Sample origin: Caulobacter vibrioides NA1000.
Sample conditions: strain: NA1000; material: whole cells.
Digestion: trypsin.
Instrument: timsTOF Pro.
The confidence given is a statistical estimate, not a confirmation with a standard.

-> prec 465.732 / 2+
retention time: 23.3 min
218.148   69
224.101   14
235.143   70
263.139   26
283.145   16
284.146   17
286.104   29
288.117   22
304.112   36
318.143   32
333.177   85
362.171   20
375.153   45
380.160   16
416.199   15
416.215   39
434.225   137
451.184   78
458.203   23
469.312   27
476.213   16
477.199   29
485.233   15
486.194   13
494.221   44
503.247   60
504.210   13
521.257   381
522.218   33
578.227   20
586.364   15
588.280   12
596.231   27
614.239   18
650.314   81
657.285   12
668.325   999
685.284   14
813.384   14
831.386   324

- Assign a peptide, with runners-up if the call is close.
  VYFSTDAK [0.99]

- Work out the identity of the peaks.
  218.15	y2 +AK
333.18	y3 +D
434.23	y4 +T
521.26	y5 +S
668.33	y6 +F
831.39	y7 +Y
416.20	y7++
263.14	b2 +VY
416.22	y4-H2O
503.25	y5-H2O
650.31	y6-H2O
813.38	y7-H2O
235.14	a2
286.10	int(STD-H2O)
288.12	int(TDA)
304.11	int(STD)
375.15	int(STDA)
451.18	int(FSTD)

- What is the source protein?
  OmpW family outer membrane cation channel (ompW, A0A0H3C811), residues 182 to 189.

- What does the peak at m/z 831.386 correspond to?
  m/z 831.386, ion y7, the last 7 residues (YFSTDAK), charge 1+.

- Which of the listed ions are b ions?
  b2.